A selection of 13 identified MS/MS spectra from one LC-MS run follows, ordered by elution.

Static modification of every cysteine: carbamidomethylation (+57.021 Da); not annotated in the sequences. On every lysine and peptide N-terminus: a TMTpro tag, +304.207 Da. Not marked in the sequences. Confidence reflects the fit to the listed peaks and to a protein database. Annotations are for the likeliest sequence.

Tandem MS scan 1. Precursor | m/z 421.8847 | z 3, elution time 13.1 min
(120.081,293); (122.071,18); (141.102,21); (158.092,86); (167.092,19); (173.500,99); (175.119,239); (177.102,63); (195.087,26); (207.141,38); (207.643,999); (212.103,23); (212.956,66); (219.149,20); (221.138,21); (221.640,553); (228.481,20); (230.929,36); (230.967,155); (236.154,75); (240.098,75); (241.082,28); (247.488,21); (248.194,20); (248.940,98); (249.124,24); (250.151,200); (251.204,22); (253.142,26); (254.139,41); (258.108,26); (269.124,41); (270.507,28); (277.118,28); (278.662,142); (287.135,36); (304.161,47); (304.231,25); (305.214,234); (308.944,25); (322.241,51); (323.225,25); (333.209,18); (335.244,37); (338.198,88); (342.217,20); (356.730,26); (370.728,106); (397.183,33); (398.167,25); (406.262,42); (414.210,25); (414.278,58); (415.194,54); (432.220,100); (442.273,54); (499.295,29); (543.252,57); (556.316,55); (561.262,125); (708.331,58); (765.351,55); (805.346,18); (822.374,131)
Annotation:
175.119,y1 +R
304.161,y2 +E
432.220,y3 +Q
561.262,y4 +E
708.331,y5 +F
765.351,y6 +G
822.374,y7 +G
442.273,b1 +H
221.640,b1^2+
499.295,b2 +G
250.151,b2^2+
556.316,b3 +G
278.662,b3^2+
158.092,y1-17
287.135,y2-17
414.210,y3-18
415.194,y3-17
543.252,y4-18
805.346,y7-17
414.278,a1
240.098,internal EQ-18
249.124,internal FE-28
258.108,internal EQ
277.118,internal FE
120.081,imm F
305.214,tag ion
Hits:
1. HGGFEQER [very strong, 99%]
From protein: Gasdermin E (Gsdme, F1MAG0)

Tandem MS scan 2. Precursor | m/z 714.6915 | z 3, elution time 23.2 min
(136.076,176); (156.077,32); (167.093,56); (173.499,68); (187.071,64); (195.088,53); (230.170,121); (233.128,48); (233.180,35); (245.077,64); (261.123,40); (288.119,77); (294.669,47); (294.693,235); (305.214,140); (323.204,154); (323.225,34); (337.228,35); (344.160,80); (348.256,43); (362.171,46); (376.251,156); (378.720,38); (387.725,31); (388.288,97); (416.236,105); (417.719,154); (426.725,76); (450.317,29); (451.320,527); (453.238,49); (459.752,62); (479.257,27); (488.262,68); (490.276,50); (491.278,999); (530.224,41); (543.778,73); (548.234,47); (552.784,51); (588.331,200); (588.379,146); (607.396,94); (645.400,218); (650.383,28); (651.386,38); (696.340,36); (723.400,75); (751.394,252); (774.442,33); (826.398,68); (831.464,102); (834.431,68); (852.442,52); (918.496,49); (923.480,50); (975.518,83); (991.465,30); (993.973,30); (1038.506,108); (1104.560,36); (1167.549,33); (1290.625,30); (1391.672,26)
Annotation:
451.320,y1 +K
588.379,y2 +H
294.693,y2^2+
645.400,y3 +G
323.204,y3^2+
774.442,y4 +E
387.725,y4^2+
831.464,y5 +G
416.236,y5^2+
918.496,y6 +S
459.752,y6^2+
975.518,y7 +G
488.262,y7^2+
1104.560,y8 +E
552.784,y8^2+
1290.625,y10 +AD
1391.672,y11 +T
696.340,y11^2+
826.398,y13^2+ +PY
376.251,b1 +A
491.278,b2 +D
588.331,b3 +P
751.394,b4 +Y
852.442,b5 +T
923.480,b6 +A
1038.506,b7 +D
1167.549,b8 +E
378.720,y4-18^2+
479.257,y7-18^2+
543.778,y8-18^2+
834.431,b5-18
348.256,a1
723.400,a4
167.093,internal GH-28
187.071,internal AD
195.088,internal GH
233.128,internal PY-28
245.077,internal DE
261.123,internal PY
288.119,internal TAD
344.160,internal PYT-18
362.171,internal PYT
548.234,internal PYTAD
136.076,imm Y
305.214,tag ion
Hits:
1. ADPYTADEGSGEGHK [very strong, 99%]
From protein: Ubiquitin carboxyl-terminal hydrolase 47 (Usp47, A0A8I6A571)

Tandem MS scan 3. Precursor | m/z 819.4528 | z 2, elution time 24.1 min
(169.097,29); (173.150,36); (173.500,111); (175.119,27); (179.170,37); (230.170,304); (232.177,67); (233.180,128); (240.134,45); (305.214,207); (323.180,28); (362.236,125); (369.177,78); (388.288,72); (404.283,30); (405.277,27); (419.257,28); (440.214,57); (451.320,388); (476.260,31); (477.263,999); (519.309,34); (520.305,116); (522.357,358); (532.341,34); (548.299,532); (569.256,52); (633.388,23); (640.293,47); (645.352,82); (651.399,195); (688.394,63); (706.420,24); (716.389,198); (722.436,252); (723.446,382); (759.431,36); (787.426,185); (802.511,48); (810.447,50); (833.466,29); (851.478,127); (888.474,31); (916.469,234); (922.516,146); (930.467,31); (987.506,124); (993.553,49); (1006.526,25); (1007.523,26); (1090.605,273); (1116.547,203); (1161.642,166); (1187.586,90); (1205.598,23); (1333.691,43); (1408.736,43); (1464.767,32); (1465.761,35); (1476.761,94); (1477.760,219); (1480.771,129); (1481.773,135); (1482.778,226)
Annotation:
451.320,y1 +K
522.357,y2 +A
651.399,y3 +E
722.436,y4 +A
851.478,y5 +E
922.516,y6 +A
993.553,y7 +A
1090.605,y8 +P
1161.642,y9 +A
362.236,b1 +G
477.263,b2 +D
548.299,b3 +A
645.352,b4 +P
716.389,b5 +A
787.426,b6 +A
916.469,b7 +E
987.506,b8 +A
1116.547,b9 +E
1187.586,b10 +A
633.388,y3-18
833.466,y5-18
520.305,a3
688.394,a5
759.431,a6
888.474,a7
810.447,parent-18^2+
169.097,internal AP
240.134,internal APA
369.177,internal PAAE
440.214,internal PAAEA
569.256,internal PAAEAE
305.214,tag ion
Hits:
1. GDAPAAEAEAK [very strong, 99%]
From protein: Neuromodulin (Gap43, P07936)

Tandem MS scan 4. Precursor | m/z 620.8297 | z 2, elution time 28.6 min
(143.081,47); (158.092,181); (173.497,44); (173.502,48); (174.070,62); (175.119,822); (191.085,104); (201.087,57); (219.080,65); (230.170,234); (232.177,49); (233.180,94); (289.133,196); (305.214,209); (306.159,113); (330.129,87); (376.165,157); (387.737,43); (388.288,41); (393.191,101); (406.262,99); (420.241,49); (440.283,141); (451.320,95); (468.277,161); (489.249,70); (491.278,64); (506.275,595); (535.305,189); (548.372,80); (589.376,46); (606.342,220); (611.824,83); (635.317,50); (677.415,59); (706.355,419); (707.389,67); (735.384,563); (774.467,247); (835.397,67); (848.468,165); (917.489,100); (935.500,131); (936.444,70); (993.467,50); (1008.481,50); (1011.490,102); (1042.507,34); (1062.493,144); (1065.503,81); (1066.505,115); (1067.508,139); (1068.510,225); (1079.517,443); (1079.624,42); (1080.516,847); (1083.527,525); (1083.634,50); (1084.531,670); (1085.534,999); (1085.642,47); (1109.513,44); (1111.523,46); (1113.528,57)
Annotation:
175.119,y1 +R
306.159,y2 +M
393.191,y3 +S
506.275,y4 +L
635.317,y5 +E
706.355,y6 +A
835.397,y7 +E
406.262,b1 +T
535.305,b2 +E
606.342,b3 +A
735.384,b4 +E
848.468,b5 +L
935.500,b6 +S
158.092,y1-17
289.133,y2-17
376.165,y3-17
489.249,y4-17
917.489,b6-18
707.389,a4
611.824,parent-18^2+
330.129,internal EAE
305.214,tag ion
Hits:
1. TEAELSMR [very strong, 99%]
From protein: SRC kinase signaling inhibitor 1 (Srcin1, Q9QXY2)

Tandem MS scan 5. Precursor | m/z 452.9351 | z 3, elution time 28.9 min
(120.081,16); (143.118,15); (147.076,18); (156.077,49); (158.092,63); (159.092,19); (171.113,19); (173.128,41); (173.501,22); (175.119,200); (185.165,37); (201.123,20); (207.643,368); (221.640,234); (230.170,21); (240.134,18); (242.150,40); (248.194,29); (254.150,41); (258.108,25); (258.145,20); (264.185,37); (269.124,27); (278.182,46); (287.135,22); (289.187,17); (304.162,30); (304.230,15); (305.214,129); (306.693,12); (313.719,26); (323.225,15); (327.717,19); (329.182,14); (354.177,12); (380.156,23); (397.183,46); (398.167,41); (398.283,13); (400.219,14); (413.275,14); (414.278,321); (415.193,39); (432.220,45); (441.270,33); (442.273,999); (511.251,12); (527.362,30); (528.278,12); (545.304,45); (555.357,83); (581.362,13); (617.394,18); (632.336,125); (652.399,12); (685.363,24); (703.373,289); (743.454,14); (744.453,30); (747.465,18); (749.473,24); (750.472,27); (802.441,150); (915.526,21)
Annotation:
175.119,y1 +R
304.162,y2 +E
432.220,y3 +Q
545.304,y4 +L
632.336,y5 +S
703.373,y6 +A
802.441,y7 +V
915.526,y8 +I
442.273,b1 +H
221.640,b1^2+
555.357,b2 +I
278.182,b2^2+
327.717,b3^2+ +V
158.092,y1-17
287.135,y2-17
415.193,y3-17
528.278,y4-17
685.363,y6-18
414.278,a1
527.362,a2
143.118,internal VA-28
171.113,internal VA
173.128,internal SL-28
201.123,internal SL
240.134,internal VAS-18
242.150,internal LQ
258.108,internal QE
258.145,internal VAS
329.182,internal SLQ
400.219,internal ASLQ
305.214,tag ion
Hits:
1. HIVASLQER [very strong, 99%]
From protein: Palmitoyltransferase ZDHHC5 (Zdhhc5, Q2THW7)

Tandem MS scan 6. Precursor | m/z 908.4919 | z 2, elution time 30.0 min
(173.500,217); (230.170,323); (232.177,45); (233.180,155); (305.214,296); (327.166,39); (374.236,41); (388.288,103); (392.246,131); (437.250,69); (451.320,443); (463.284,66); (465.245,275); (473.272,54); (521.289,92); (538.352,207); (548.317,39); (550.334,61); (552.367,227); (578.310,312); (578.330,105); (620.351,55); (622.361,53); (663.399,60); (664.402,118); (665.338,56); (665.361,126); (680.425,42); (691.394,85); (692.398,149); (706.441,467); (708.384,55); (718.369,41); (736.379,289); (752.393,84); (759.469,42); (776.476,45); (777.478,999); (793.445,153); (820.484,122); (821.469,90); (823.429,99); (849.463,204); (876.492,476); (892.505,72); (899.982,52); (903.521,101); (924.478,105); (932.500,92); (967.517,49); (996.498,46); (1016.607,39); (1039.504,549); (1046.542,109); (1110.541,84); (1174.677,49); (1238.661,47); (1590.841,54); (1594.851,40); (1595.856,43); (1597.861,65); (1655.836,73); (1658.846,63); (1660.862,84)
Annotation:
451.320,y1 +K
552.367,y2 +T
680.425,y3 +Q
777.478,y4 +P
892.505,y5 +D
1238.661,y9
465.245,b1 +C
578.330,b2 +L
665.361,b3 +S
752.393,b4 +S
823.429,b5 +A
924.478,b6 +T
1039.504,b7 +D
663.399,y3-17
759.469,y4-18
437.250,a1
550.334,a2
899.982,parent-17^2+
327.166,internal PQT
305.214,tag ion
Hits:
1. CLSSATDPQTK [very strong, 99%]
From protein: Protein transport protein Sec31A (Sec31a, Q9Z2Q1)

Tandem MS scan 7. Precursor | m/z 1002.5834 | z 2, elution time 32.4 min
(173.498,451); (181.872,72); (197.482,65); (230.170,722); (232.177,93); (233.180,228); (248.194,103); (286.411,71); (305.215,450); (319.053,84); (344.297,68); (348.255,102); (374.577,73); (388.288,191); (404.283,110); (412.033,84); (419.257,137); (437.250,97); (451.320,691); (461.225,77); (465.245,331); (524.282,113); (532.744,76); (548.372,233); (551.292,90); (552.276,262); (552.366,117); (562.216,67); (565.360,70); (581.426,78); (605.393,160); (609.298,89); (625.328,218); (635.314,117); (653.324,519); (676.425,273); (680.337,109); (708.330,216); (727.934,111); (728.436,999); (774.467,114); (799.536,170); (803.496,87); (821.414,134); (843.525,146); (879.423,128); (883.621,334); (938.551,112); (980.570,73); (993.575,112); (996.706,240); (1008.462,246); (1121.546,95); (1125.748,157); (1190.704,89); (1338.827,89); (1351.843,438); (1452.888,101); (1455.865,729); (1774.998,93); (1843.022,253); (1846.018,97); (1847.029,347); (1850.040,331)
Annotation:
451.320,y1 +K
883.621,y2 +K
996.706,y3 +I
1125.748,y4 +E
1351.843,y6 +PE
676.425,y6^2+
1452.888,y7 +T
465.245,b1 +C
552.276,b2 +S
653.324,b3 +T
879.423,b5 +PE
1008.462,b6 +E
1121.546,b7 +I
635.314,b3-18
437.250,a1
524.282,a2
625.328,a3
993.575,parent-18^2+
305.215,tag ion
Hits:
1. CSTPEEIKK [very strong, 99%]

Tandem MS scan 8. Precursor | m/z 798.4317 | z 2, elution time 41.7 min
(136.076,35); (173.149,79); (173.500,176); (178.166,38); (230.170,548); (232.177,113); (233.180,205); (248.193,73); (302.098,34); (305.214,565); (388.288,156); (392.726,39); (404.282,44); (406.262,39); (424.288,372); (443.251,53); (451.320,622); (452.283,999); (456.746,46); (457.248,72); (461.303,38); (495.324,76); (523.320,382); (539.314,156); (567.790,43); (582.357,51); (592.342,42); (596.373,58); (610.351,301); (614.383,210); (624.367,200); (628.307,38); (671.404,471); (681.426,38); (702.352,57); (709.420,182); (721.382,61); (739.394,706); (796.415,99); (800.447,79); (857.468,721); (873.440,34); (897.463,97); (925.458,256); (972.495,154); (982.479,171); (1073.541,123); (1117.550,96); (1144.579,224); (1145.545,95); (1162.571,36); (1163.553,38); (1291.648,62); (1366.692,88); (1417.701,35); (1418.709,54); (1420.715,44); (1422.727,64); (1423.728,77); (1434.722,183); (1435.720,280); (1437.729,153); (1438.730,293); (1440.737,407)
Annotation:
451.320,y1 +K
614.383,y2 +Y
671.404,y3 +G
800.447,y4 +E
857.468,y5 +G
972.495,y6 +D
1073.541,y7 +T
1144.579,y8 +A
452.283,b1 +F
523.320,b2 +A
624.367,b3 +T
739.394,b4 +D
796.415,b5 +G
925.458,b6 +E
982.479,b7 +G
1145.545,b8 +Y
721.382,b4-18
424.288,a1
495.324,a2
596.373,a3
897.463,a6
1117.550,a8
302.098,internal DGE
136.076,imm Y
305.214,tag ion
Hits:
1. FATDGEGYK [strong, 90%]

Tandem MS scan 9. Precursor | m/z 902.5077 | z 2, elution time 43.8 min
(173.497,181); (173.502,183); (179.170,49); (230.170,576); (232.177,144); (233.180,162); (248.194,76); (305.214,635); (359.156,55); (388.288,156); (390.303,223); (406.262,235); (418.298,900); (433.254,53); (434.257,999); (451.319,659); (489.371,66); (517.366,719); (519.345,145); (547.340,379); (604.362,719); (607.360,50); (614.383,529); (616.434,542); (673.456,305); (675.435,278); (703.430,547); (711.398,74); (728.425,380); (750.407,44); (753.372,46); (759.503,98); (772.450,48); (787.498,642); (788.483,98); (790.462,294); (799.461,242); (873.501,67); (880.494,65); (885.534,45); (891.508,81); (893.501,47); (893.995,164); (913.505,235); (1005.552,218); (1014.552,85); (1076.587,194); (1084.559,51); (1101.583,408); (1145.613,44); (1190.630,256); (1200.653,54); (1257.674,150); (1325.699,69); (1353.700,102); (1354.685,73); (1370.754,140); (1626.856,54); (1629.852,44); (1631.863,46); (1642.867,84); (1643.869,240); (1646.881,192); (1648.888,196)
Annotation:
451.319,y1 +K
614.383,y2 +Y
728.425,y3 +N
799.461,y4 +A
913.505,y5 +N
1014.552,y6 +T
1101.583,y7 +S
1200.653,y8 +V
1257.674,y9 +G
1370.754,y10 +L
434.257,b1 +E
547.340,b2 +L
604.362,b3 +G
703.430,b4 +V
790.462,b5 +S
891.508,b6 +T
1005.552,b7 +N
1076.587,b8 +A
1190.630,b9 +N
1353.700,b10 +Y
711.398,y3-17
1084.559,y7-17
772.450,b5-18
873.501,b6-18
406.262,a1
519.345,a2
675.435,a4
1325.699,a10
893.501,parent-18^2+
893.995,parent-17^2+
305.214,tag ion
Hits:
1. ELGVSTNANYK [very strong, 99%]
From protein: Ubiquitin-like domain-containing CTD phosphatase 1 (Ublcp1, Q5FWT7)

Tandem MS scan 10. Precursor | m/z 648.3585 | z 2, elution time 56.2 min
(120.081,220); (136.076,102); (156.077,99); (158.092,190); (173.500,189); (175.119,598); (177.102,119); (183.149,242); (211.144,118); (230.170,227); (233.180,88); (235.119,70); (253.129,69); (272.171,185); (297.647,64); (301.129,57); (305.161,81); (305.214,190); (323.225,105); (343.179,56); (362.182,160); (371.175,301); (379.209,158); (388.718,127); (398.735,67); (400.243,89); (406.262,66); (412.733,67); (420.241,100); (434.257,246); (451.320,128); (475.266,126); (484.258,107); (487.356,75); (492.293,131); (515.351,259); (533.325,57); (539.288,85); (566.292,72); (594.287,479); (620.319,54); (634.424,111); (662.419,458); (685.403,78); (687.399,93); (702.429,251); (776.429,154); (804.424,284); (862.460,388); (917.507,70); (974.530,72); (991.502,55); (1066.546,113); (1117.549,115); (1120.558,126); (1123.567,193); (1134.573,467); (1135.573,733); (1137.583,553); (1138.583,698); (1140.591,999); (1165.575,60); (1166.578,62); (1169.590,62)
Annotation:
175.119,y1 +R
379.209,y3 +GF
492.293,y4 +I
702.429,y6 +PI
862.460,y7 +C
434.257,b1 +E
594.287,b2 +C
804.424,b4 +PI
917.507,b5 +I
974.530,b6 +G
158.092,y1-17
305.161,y2-17
362.182,y3-17
475.266,y4-17
685.403,y6-17
406.262,a1
566.292,a2
776.429,a4
371.175,internal CPI
484.258,internal CPII
120.081,imm F
305.214,tag ion
Hits:
1. ECPIIGFR [very strong, 99%]

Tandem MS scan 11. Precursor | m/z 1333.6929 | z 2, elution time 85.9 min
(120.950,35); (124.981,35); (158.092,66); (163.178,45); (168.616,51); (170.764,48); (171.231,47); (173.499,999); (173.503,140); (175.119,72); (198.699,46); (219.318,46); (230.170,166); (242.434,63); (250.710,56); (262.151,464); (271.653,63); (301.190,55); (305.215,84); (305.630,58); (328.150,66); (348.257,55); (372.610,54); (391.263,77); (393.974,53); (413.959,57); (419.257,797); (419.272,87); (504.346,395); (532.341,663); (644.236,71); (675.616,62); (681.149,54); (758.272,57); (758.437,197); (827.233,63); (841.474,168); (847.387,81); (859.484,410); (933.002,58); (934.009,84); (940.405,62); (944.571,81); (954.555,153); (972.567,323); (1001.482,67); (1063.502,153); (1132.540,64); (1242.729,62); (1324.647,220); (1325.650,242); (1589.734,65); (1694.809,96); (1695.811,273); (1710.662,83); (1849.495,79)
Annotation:
175.119,y1 +R
262.151,y2 +S
847.387,y9
1324.647,y14
1694.809,y17 +PWS
419.257,b1 +N
532.341,b2 +L
758.437,b4 +PE
859.484,b5 +T
972.567,b6 +I
158.092,y1-17
841.474,b5-18
954.555,b6-18
391.263,a1
504.346,a2
944.571,a6
328.150,internal PET
305.215,tag ion
1325.650,y14 M+1
Hits:
1. NLPETIPWSPPPSVGASGTPDSR [strong, 90%]
From protein: Serine/threonine-protein kinase N1 (Pkn1, Q63433)

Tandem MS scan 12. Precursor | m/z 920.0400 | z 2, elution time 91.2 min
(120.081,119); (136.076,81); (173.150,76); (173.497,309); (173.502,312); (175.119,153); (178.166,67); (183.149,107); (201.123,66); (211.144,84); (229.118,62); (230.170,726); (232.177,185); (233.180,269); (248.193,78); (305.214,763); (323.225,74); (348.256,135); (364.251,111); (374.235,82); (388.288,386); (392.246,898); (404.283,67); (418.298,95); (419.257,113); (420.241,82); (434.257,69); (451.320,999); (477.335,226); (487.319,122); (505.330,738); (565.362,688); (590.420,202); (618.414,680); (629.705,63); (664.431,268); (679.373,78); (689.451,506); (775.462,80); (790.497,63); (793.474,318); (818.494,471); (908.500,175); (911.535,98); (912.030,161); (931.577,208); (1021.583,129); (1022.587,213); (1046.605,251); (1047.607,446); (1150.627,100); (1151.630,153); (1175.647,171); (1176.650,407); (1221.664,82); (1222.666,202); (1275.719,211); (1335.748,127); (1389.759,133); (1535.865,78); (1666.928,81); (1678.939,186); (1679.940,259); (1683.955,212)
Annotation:
451.320,y1 +K
565.362,y2 +N
664.431,y3 +V
793.474,y4 +E
908.500,y5 +D
1021.583,y6 +L
1150.627,y7 +E
1221.664,y8 +A
392.246,b1 +S
505.330,b2 +L
618.414,b3 +L
689.451,b4 +A
818.494,b5 +E
931.577,b6 +L
1046.605,b7 +D
1175.647,b8 +E
775.462,y4-18
487.319,b2-18
364.251,a1
477.335,a2
590.420,a3
790.497,a5
201.123,internal LD-28
229.118,internal LD
305.214,tag ion
Hits:
1. SLLAELDEVNK [very strong, 99%]
From protein: Occludin (Ocln, Q6P6T5)

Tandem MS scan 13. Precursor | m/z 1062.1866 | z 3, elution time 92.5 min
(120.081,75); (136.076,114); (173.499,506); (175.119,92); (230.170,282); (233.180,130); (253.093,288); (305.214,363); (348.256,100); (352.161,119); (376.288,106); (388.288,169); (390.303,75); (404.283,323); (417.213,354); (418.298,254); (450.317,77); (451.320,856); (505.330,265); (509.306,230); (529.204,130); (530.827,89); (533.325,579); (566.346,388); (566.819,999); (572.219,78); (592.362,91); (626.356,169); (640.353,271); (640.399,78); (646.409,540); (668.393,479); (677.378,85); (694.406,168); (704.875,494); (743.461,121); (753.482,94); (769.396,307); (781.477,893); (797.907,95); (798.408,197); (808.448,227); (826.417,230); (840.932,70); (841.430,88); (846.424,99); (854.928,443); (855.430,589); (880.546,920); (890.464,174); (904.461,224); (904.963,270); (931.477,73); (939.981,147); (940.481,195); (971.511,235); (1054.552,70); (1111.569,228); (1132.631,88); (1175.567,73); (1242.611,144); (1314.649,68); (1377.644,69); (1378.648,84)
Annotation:
451.320,y1 +K
566.346,y2 +D
694.406,y3 +Q
808.448,y4 +N
971.511,y5 +Y
1175.567,y7 +GM[Oxidation]
1377.644,y9 +AM
404.283,b1 +V
505.330,b2 +T
668.393,b3 +Y
781.477,b4 +L
880.546,b5 +V
509.306,b6^2+ +H
1132.631,b7 +D
566.819,b7^2+
640.353,b8^2+ +F
704.875,b9^2+ +E
769.396,b10^2+ +E
797.907,b11^2+ +G
826.417,b12^2+ +G
854.928,b13^2+ +G
904.461,b14^2+ +V
939.981,b15^2+ +A
677.378,y3-17
1054.552,y6-64
1111.569,y7-64
1242.611,y8-64
376.288,a1
640.399,a3
753.482,a4
253.093,internal HD
352.161,internal VHD
529.204,internal HDFE
120.081,imm F
136.076,imm Y
305.214,tag ion
855.430,b13^2+ M+1
904.963,b14^2+ M+1
940.481,b15^2+ M+1
1378.648,y9 M+1
Hits:
1. VTYLVHDFEEGGGVAMGM[Oxidation]YNQDK [strong, 90%]
2. VTYLVHDFEEGGGVAM[Oxidation]GMYNQDK [very weak, 5%]
Positional isomers that this scan does not fully resolve.

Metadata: Material from Rattus norvegicus was analysed. Digestion of the proteins employed trypsin. The peptide ions were fragmented by HCD; the mass spectrometer was Orbitrap Fusion.